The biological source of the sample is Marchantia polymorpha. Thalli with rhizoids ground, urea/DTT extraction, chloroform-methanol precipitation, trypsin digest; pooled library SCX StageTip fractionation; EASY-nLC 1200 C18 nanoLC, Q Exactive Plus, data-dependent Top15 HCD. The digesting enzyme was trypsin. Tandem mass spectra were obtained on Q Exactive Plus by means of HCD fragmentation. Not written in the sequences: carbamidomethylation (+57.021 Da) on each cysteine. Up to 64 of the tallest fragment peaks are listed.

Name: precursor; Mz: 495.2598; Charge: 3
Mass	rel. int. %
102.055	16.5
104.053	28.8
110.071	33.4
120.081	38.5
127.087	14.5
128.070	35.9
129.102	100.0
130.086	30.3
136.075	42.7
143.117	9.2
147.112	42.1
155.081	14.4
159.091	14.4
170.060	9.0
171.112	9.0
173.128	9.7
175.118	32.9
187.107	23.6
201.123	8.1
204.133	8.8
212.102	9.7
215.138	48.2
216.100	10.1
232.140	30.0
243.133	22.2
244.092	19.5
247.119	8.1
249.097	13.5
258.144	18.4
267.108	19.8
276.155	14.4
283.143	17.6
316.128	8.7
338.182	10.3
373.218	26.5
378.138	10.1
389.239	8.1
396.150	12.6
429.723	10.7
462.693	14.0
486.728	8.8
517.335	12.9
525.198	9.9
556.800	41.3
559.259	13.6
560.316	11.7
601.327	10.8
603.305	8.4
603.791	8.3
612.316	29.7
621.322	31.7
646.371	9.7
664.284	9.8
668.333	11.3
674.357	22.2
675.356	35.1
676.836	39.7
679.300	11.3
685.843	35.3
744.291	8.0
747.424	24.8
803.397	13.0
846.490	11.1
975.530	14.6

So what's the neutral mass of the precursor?
It comes to 1482.758 Da, via (m/z − 1.00728) × 3.

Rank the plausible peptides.
LEEHEVTEKLEK, probability 0.99

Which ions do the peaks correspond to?
147.112 = y1; 276.155 = y2; 389.239 = y3; 517.335 = y4; 646.371 = y5; 747.424 = y6; 846.490 = y7; 975.530 = y8; 556.800 = y9^2+; 621.322 = y10^2+; 685.843 = y11^2+; 243.133 = b2; 129.102 = y1-H2O; 130.086 = y1-NH3; 258.144 = y2-H2O; 612.316 = y10-H2O^2+; 676.836 = y11-H2O^2+; 215.138 = a2; 378.138 = internal-EEH-H2O; 396.150 = internal-EEH; 102.055 = imm. E; 110.071 = imm. H

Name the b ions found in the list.
b2.

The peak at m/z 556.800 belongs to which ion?
For m/z 556.800, the assignment is y9^2+: the last 9 residues (HEVTEKLEK), charge 2+.

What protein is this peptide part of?
N-acetyltransferase domain-containing protein (AXG93_1952s1120, A0A176WNW5), residues 282 to 293.

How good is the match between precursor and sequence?
Calculated m/z: 495.2595; error: +0.7 ppm.